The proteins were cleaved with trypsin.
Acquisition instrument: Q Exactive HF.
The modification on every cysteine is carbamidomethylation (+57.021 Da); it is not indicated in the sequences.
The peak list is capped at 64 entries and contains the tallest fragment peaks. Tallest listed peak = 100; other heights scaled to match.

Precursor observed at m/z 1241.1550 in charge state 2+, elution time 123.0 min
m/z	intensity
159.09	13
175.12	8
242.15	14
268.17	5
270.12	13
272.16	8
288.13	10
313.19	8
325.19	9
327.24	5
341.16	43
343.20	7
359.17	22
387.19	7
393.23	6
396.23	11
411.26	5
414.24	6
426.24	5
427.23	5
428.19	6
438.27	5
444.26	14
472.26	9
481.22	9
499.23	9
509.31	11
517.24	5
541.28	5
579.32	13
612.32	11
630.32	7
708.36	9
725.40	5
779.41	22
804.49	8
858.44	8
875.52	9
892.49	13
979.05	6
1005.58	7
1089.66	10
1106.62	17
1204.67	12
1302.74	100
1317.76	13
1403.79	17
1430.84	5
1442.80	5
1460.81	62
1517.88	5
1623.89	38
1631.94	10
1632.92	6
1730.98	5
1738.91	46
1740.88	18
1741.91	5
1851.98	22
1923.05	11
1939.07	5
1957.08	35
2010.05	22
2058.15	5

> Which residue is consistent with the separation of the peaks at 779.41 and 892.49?
The interval measures 113.08 and matches leucine or isoleucine (L/I), residue mass 113.08.

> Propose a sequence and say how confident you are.
1. WTAISALDYGTPVTLIAESVFAR	99%

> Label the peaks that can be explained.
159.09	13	imm. W
175.12	8	y1
242.15	14	?
268.17	5	?
270.12	13	b2-H2O
272.16	8	internal-AIS
288.13	10	b2
313.19	8	?
325.19	9	?
327.24	5	?
341.16	43	b3-H2O
343.20	7	internal-AISA
359.17	22	b3
387.19	7	internal-SALD
393.23	6	y3
396.23	11	?
411.26	5	internal-PVTL
414.24	6	?
426.24	5	?
427.23	5	?
428.19	6	?
438.27	5	?
444.26	14	?
472.26	9	b4
481.22	9	?
499.23	9	?
509.31	11	?
517.24	5	?
541.28	5	b5-H2O
579.32	13	y5
612.32	11	b6-H2O
630.32	7	b6
708.36	9	y6
725.40	5	b7-H2O
779.41	22	y7
804.49	8	?
858.44	8	b8
875.52	9	?
892.49	13	y8
979.05	6	?
1005.58	7	y9
1089.66	10	?
1106.62	17	y10
1204.67	12	?
1302.74	100	y12
1317.76	13	?
1403.79	17	y13
1430.84	5	?
1442.80	5	y14-H2O
1460.81	62	y14
1517.88	5	?
1623.89	38	y15
1631.94	10	?
1632.92	6	?
1730.98	5	?
1738.91	46	y16
1740.88	18	?
1741.91	5	?
1851.98	22	y17
1923.05	11	y18
1939.07	5	?
1957.08	35	?
2010.05	22	y19
2058.15	5	?

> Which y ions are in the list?
y1, y3, y5, y6, y7, y8, y9, y10, y12, y13, y14, y15, y16, y17, y18 and y19.

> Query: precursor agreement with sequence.
The computed m/z is 1241.1548; the error is therefore +0.1 ppm.